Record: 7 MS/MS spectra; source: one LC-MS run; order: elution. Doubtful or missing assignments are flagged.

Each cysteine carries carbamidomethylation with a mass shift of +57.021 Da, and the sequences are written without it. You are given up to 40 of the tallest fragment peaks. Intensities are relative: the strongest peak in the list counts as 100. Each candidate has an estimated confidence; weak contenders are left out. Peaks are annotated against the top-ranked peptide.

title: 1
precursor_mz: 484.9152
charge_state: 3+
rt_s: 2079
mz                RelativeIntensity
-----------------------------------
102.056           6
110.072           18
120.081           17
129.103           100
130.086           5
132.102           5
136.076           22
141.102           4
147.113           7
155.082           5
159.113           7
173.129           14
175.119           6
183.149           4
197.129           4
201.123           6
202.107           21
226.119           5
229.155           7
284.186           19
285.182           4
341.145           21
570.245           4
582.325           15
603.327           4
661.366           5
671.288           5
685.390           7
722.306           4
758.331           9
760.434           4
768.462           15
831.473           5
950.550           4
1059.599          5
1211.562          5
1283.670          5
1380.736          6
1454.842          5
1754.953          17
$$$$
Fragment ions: y1 +L = 132.102, y5 = 570.245, y6 +T = 671.288, y7 +S = 758.331, y12 = 1211.562, b6 = 582.325, Imm-E = 102.056, Imm-H = 110.072
Best match: IKPGADLSTGHDEL
Confidence: 90%
Modifications: none
Source protein: Stromal cell-derived factor 2-like protein 1 (Sdf2l1, Q9ESP1)
Location: 208-221
Protein's organism: Mus musculus

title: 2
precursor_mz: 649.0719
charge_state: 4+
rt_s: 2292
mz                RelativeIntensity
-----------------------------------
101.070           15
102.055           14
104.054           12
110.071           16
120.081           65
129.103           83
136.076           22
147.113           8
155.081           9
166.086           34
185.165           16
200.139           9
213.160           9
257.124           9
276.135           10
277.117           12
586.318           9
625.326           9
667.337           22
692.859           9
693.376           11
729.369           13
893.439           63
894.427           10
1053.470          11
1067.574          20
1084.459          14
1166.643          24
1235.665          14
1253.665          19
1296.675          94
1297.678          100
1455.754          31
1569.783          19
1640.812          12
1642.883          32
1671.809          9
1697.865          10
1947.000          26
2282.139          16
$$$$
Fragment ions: y1 +F = 166.086, b9 = 1067.574, b10 +V = 1166.643, b11 +S = 1253.665, b12^2 +M = 692.859, b13 +A = 1455.754, b14 +N = 1569.783, b15 +A = 1640.812, b16 +G = 1697.865, y2-H2O = 276.135, y2-NH3 = 277.117, b11-H2O = 1235.665, b22-H2O = 2282.139, internal ANA = 257.124, Imm-Q = 101.070, Imm-M = 104.054, Imm-H = 110.071, Imm-F = 120.081, Imm-Y = 136.076
Best match: KLKHYGPGWVSMANAGKDTNGSQF
Confidence: 90%
Modifications: none
Source protein: Peptidyl-prolyl cis-trans isomerase B (Ppib, P24369)
Location: 129-152
Protein's organism: Mus musculus

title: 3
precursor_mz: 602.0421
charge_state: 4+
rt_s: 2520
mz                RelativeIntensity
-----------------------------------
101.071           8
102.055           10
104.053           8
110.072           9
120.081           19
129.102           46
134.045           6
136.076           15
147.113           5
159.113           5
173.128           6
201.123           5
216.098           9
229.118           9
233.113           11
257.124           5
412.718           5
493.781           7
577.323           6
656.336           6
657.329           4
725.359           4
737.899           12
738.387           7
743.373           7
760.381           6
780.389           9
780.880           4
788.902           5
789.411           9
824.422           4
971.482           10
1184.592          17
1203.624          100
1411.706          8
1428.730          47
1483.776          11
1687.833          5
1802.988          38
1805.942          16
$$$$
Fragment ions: y2 +HT = 257.124, b13 = 1428.730, b14^2 +M = 780.389, b15 +Q = 1687.833, y1-H2O = 102.055, b13-NH3 = 1411.706, Imm-Q = 101.071, Imm-M = 104.053, Imm-H = 110.072
Best match: KLLEGEESRLESGMQNM(+15.99)SIHT
Confidence: 55%
Also possible: another sequence or form (45%)

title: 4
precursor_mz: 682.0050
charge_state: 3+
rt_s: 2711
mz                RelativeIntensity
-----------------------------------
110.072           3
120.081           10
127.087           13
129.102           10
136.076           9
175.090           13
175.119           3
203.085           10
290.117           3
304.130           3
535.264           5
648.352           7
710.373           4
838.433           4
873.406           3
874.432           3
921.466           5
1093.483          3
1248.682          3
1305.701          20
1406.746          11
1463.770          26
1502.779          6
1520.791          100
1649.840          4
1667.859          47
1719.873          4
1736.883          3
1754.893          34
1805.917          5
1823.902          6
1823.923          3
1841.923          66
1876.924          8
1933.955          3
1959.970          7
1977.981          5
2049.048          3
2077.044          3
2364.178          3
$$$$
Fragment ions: y1 +R = 175.119, y13 = 1248.682, y14 +G = 1305.701, y15 +T = 1406.746, y16 +G = 1463.770, y17 +G = 1520.791, y18 +F = 1667.859, y19 +S = 1754.893, y20 +S = 1841.923, y20^2 = 921.466, b2 +AM = 203.085, b3 +S = 290.117, y17-H2O = 1502.779, y18-H2O = 1649.840, y19-H2O = 1736.883, y20-H2O = 1823.923, a2 = 175.090, Imm-F = 120.081
Best match: AMSSFGGTGGGSVRIGSGGVFR
Confidence: 90%
Modifications: none
Source protein: Keratin, type I cytoskeletal 19 (Krt19, P19001)
Location: 11-32
Protein's organism: Mus musculus

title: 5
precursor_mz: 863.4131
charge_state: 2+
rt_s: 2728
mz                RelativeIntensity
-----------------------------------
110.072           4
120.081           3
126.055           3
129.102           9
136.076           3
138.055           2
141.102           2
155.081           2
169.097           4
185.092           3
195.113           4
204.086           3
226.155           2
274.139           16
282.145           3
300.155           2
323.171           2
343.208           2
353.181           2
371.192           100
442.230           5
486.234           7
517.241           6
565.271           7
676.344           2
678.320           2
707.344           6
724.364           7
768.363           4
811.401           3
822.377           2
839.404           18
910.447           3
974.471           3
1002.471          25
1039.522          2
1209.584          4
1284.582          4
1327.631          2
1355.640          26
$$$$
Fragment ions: y3 +PSA = 274.139, y4 +P = 371.192, y5 +A = 442.230, y8 +PGQ = 724.364, y13 = 1209.584, b5 = 517.241, b8 +PPG = 768.363, b9 +A = 839.404, b10 +Y = 1002.471, b14 = 1355.640, y4-H2O = 353.181, b9-NH3 = 822.377, a10 = 974.471, internal AP-CO = 141.102, internal PG = 155.081, internal AP = 169.097, internal PS = 185.092, internal PP = 195.113, internal PPS = 282.145, internal APPG = 323.171, internal PPGAY = 486.234, Imm-Y = 136.076
Best match: YPGQAPPGAYPGQAPPSA
Confidence: 90%
Modifications: none
Source protein: Galectin-3 (Lgals3, P16110)
Location: 53-70
Protein's organism: Mus musculus

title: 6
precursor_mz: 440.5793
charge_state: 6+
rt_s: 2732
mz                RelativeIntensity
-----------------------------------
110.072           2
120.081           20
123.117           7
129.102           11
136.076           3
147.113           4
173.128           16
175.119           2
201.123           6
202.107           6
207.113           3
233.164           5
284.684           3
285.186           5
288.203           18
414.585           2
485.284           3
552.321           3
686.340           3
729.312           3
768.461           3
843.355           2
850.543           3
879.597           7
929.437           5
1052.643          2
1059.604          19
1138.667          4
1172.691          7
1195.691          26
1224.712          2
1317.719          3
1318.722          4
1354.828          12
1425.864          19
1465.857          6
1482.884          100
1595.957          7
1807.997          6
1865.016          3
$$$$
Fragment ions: y1 +R = 175.119, y2 +L = 288.203, y10^3 = 414.585, y11 +L = 1354.828, y12 +A = 1425.864, y13 +G = 1482.884, y14 +L = 1595.957, b2 +SL = 201.123, b6 = 686.340, b9 +AGD = 929.437, y10-NH3 = 1224.712, y13-NH3 = 1465.857, y16-NH3 = 1807.997, a2 = 173.128
Best match: SLERAEAGDNLGALVRGLKREDLR
Confidence: 90%
Modifications: none
Source protein: Elongation factor Tu, mitochondrial (Tufm, Q8BFR5)
Location: 312-335
Protein's organism: Mus musculus

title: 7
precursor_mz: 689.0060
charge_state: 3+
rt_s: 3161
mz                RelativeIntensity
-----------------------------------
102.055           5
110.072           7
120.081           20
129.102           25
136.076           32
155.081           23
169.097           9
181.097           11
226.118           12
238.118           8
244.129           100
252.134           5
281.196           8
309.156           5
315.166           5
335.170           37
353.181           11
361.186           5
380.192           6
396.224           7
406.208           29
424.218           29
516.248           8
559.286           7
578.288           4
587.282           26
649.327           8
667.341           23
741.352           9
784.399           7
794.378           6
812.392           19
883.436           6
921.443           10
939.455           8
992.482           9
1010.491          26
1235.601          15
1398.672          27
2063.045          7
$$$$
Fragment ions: y3 +PGA = 244.129, y4 +A = 315.166, y8 = 667.341, b2 +AP = 169.097, b4 +PS = 353.181, b5 +A = 424.218, b6 +Y = 587.282, b8 +PG = 741.352, b10 +PT = 939.455, b11 +A = 1010.491, b14 +PGA = 1235.601, b15 +Y = 1398.672, y3-H2O = 226.118, y8-H2O = 649.327, y9-H2O = 812.392, y10-H2O = 883.436, b4-H2O = 335.170, b5-H2O = 406.208, b10-H2O = 921.443, b11-H2O = 992.482, a5 = 396.224, a6 = 559.286, internal PG = 155.081, internal PGP = 252.134, internal PPSAY = 516.248, Imm-Y = 136.076
Best match: APPSAYPGPTAPGAYPGPTAPGA
Confidence: 99%
Modifications: none
Source protein: Galectin-3 (Lgals3, P16110)
Location: 66-88
Protein's organism: Mus musculus

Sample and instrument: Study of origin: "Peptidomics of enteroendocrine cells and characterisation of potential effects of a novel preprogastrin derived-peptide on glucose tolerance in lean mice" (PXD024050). Sample species: Mus musculus. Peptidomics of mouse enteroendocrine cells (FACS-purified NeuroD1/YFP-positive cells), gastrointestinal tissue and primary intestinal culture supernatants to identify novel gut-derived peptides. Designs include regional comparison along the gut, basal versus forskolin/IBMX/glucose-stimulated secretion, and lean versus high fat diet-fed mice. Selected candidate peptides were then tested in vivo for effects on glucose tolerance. The peptides went into the measurement without being digested by a protease. The data come from Q Exactive.